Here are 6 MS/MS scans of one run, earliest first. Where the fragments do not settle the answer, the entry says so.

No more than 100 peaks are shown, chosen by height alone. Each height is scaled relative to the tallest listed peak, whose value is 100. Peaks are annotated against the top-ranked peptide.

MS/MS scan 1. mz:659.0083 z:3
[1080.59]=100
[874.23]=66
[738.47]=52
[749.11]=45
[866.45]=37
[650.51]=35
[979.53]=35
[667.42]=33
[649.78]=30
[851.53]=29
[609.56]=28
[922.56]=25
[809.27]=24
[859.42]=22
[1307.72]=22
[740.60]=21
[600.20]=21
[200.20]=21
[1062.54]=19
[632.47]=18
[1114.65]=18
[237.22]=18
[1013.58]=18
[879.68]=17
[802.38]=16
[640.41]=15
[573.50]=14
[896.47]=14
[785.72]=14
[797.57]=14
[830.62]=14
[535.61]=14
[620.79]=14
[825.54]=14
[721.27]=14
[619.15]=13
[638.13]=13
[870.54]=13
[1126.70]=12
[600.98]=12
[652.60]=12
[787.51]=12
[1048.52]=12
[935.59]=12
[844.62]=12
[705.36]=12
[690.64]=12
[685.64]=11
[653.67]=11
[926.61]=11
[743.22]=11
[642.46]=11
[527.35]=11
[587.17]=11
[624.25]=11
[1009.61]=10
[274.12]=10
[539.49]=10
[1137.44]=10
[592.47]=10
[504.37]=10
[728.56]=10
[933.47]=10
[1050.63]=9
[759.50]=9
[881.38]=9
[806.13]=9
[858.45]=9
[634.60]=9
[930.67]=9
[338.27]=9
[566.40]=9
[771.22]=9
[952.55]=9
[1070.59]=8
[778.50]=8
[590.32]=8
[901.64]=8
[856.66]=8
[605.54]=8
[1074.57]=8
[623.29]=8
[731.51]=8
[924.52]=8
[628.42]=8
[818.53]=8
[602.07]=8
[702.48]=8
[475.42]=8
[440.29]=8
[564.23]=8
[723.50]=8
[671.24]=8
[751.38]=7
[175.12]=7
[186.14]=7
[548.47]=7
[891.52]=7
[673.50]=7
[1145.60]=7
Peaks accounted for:
| m/z | ion |
|---|---|
| 175.12 | y1 |
| 504.37 | y4 |
| 738.47 | y6 |
| 851.53 | y7 |
| 922.56 | y8 |
| 1050.63 | y9 |
| 590.32 | y10^2 |
| 830.62 | y15^2 |
| 874.23 | y16^2 |
| 930.67 | y17^2 |
| 924.52 | b9 |
| 619.15 | b12^2 |
| 891.52 | b17-H2O^2 |
| 200.20 | a2 |
| 667.42 | y5 or b6 |
| 1307.72 | y12 or b13 |
ID: NISSHKGAEQALAYEVTR with an M+1 precursor [near certain]
Monoisotopic mass: 1972.9967 Da

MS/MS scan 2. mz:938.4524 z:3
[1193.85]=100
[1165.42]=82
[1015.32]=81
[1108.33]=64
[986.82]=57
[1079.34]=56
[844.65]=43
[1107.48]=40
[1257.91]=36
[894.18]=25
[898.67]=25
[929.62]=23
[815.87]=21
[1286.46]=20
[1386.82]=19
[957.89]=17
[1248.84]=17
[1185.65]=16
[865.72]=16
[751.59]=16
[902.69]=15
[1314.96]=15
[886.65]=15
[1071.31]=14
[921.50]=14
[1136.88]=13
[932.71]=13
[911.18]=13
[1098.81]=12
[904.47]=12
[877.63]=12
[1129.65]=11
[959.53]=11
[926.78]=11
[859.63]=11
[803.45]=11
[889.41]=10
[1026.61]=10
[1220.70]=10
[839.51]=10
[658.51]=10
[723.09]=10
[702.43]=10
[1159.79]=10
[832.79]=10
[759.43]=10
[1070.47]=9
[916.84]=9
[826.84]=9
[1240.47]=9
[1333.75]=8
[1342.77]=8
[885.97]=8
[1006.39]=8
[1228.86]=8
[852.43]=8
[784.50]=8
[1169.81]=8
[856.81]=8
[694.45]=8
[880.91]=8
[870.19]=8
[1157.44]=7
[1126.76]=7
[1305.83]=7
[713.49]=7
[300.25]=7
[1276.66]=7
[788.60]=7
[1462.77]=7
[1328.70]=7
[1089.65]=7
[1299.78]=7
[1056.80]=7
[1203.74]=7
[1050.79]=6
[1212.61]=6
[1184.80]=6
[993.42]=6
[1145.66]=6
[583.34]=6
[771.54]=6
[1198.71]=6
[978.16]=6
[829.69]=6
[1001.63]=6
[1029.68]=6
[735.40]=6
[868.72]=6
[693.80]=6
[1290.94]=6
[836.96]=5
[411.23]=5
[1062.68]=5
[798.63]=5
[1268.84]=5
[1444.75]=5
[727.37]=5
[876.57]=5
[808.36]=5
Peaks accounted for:
| m/z | ion |
|---|---|
| 702.43 | y6 |
| 803.45 | y7 |
| 902.69 | y8 |
| 1001.63 | y9 |
| 1159.79 | y11 |
| 751.59 | y13^2 |
| 815.87 | y14^2 |
| 844.65 | y15^2 |
| 894.18 | y16^2 |
| 957.89 | y17^2 |
| 986.82 | y18^2 |
| 1015.32 | y19^2 |
| 1079.34 | y20^2 |
| 1107.48 | y21^2 |
| 1165.42 | y22^2 |
| 1193.85 | y23^2 |
| 1257.91 | y24^2 |
| 1286.46 | y25^2 |
| 300.25 | b4 |
| 1169.81 | b24^2 |
| 1276.66 | b26^2 |
| 411.23 | b5-NH3 |
| 658.51 | y12^2 or y18^3 |
| 932.71 | precursor-H2O^3 |
ID: GANGQGDGQGGQVGEE(cam)RGTVVTPEITSR [toss-up]; GANGQGDGQGGQVGE(cam)ERGTVVTPEITSR [long shot]
The peaks do not settle the modification site.

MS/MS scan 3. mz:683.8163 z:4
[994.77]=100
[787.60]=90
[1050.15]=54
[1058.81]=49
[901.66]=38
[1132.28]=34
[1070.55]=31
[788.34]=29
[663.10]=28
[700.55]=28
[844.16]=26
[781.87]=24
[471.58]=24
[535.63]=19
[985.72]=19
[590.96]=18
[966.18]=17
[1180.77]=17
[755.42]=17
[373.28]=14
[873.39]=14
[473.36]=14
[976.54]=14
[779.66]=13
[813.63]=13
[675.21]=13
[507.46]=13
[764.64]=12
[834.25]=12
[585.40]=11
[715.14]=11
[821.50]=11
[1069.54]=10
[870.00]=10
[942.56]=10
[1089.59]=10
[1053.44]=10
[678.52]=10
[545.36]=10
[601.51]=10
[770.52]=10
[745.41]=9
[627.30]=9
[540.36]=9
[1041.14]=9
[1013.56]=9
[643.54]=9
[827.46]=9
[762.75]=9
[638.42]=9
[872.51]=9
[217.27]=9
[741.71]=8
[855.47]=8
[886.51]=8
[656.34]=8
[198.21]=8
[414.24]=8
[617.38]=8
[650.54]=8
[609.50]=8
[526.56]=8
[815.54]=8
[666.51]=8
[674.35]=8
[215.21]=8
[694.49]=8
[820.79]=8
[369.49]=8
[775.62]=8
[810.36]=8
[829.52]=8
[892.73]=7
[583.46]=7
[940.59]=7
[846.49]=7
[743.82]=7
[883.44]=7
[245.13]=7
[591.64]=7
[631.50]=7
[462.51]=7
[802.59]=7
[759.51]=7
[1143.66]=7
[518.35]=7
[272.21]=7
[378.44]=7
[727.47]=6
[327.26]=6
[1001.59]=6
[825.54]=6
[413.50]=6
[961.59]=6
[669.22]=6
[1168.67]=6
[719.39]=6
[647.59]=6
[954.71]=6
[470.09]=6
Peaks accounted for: none
ID: none found

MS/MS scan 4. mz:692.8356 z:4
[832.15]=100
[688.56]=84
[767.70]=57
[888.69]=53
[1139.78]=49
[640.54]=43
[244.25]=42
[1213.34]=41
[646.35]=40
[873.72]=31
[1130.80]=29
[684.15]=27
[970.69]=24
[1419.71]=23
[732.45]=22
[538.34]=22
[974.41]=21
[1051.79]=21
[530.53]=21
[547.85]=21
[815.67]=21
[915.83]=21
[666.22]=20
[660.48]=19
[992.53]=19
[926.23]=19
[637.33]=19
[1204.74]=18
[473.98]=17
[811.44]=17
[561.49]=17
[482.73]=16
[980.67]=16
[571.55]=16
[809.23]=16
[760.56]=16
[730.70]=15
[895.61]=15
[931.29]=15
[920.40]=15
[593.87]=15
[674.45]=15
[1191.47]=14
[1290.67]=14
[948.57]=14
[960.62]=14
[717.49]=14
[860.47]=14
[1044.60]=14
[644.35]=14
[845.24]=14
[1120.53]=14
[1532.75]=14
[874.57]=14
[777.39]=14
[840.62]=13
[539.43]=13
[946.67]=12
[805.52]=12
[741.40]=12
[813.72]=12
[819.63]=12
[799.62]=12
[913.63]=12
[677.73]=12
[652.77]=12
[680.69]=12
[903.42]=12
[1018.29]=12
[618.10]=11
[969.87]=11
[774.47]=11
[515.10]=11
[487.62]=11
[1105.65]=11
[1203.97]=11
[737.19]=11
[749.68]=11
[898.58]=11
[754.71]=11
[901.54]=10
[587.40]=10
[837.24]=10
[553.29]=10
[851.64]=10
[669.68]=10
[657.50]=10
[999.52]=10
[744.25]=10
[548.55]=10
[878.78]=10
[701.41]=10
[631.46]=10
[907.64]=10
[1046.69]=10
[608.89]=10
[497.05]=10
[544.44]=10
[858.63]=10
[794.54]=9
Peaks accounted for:
| m/z | ion |
|---|---|
| 244.25 | y2 |
| 767.70 | y14^2 |
| 832.15 | y15^2 |
| 888.69 | y16^2 |
| 1051.79 | y18^2 |
| 538.34 | b5 |
| 992.53 | b8 |
| 497.05 | b8^2 |
| 1105.65 | b9 |
| 618.10 | b10^2 |
| 1018.29 | b17^2 |
| 1046.69 | b18^2 |
| 1139.78 | b20^2 |
| 1213.34 | b21^2 |
| 811.44 | b7-H2O |
| 974.41 | b8-H2O |
| 688.56 | precursor-H2O^4 |
ID: EGHDVKYYIEAESDREIGEGFVPK with an M+1 precursor [near certain]
Monoisotopic mass: 2766.3137 Da

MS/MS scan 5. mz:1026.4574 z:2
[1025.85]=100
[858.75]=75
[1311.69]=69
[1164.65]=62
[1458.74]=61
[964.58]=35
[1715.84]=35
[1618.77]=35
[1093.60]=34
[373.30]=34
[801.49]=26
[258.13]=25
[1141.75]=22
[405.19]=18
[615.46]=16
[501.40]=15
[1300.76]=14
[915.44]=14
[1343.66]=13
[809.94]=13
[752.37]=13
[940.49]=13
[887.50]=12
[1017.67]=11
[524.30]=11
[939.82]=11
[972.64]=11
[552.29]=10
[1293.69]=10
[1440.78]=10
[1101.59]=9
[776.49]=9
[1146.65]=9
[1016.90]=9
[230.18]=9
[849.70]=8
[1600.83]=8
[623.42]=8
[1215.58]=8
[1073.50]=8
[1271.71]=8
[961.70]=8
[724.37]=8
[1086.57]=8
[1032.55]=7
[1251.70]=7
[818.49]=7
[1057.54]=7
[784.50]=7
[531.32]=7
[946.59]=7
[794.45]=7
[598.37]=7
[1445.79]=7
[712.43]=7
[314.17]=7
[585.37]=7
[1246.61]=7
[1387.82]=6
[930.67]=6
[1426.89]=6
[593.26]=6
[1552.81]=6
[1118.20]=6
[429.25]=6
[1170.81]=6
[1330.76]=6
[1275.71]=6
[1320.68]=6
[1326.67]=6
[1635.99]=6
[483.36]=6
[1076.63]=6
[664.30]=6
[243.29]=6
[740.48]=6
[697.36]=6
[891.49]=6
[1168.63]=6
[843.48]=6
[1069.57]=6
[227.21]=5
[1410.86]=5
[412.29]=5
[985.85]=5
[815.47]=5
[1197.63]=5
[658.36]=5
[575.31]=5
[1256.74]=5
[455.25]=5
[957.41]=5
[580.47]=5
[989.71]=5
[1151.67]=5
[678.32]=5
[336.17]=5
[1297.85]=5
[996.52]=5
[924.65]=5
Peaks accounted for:
| m/z | ion |
|---|---|
| 373.30 | y3 |
| 501.40 | y4 |
| 615.46 | y5 |
| 801.49 | y6 |
| 964.58 | y7 |
| 1093.60 | y8 |
| 1164.65 | y9 |
| 1311.69 | y10 |
| 1458.74 | y11 |
| 1618.77 | y12 |
| 809.94 | y12^2 |
| 1715.84 | y13 |
| 858.75 | y13^2 |
| 336.17 | b3 |
| 593.26 | b5 |
| 740.48 | b6 |
| 887.50 | b7 |
| 483.36 | y4-H2O |
| 598.37 | y5-NH3 |
| 784.50 | y6-NH3 |
| 946.59 | y7-H2O |
| 1076.63 | y8-NH3 |
| 1146.65 | y9-H2O |
| 1293.69 | y10-H2O |
| 1440.78 | y11-H2O |
| 1600.83 | y12-H2O |
| 575.31 | b5-H2O |
| 1069.57 | b9-H2O |
| 405.19 | a4 |
| 712.43 | a6 |
| 1016.90 | precursor-H2O^2 |
ID: GDYPC(cam)FFAEYWNKPEK with an M+1 precursor [near certain]
Monoisotopic mass: 2049.8931 Da

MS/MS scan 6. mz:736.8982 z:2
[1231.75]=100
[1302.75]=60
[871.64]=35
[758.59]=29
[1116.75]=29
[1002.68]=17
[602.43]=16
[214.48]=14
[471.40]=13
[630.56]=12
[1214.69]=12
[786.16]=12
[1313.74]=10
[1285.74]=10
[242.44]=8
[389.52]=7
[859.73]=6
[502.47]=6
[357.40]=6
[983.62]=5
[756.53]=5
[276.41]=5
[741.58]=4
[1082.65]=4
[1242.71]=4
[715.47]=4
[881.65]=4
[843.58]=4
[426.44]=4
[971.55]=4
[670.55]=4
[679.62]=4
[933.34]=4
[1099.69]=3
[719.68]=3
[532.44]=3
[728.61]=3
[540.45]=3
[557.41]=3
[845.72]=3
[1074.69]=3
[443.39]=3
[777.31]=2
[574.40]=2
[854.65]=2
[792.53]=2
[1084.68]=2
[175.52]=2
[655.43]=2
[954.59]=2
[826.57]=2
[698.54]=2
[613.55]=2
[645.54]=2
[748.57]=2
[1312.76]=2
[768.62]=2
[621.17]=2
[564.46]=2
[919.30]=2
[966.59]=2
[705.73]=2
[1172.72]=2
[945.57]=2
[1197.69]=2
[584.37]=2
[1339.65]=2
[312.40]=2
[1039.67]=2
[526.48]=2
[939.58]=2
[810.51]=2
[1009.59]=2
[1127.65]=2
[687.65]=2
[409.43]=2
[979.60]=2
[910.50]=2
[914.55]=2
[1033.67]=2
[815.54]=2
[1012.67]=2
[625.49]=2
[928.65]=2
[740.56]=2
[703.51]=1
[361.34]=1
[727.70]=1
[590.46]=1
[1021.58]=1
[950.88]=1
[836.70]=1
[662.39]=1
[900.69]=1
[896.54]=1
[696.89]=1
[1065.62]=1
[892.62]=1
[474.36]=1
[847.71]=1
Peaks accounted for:
| m/z | ion |
|---|---|
| 276.41 | y2 |
| 389.52 | y3 |
| 502.47 | y4 |
| 630.56 | y5 |
| 758.59 | y6 |
| 871.64 | y7 |
| 1002.68 | y8 |
| 1116.75 | y9 |
| 1231.75 | y10 |
| 1302.75 | y11 |
| 242.44 | b2 |
| 357.40 | b3 |
| 471.40 | b4 |
| 602.43 | b5 |
| 715.47 | b6 |
| 843.58 | b7 |
| 971.55 | b8 |
| 1084.68 | b9 |
| 613.55 | y5-NH3 |
| 741.58 | y6-NH3 |
| 854.65 | y7-NH3 |
| 1099.69 | y9-NH3 |
| 1214.69 | y10-NH3 |
| 1285.74 | y11-NH3 |
| 698.54 | b6-NH3 |
| 826.57 | b7-NH3 |
| 954.59 | b8-NH3 |
| 214.48 | a2 |
| 443.39 | a4 |
| 574.40 | a5 |
ID: (cam)-IADNMLQQLLTR [likely]; (cam)-IADNMLQQILTR [long shot]
I/L variants: identical fragment masses.

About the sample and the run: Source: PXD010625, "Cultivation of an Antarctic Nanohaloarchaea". Conditions of this sample: run type: fraction series; organism: Candidatus Nanohaloarchaeum antarcticus with Halorubrum lacusprofundi (enrichment co-culture); material: cells (whole cell protein extract); extract: SDS-PAGE gel slice, in-gel trypsin digest; fraction: gel slice 52-95 kDa. Digestion of the proteins employed trypsin. Data acquired on Orbitrap Fusion Lumos. The fragment scans are low resolution (about ±0.5 m/z).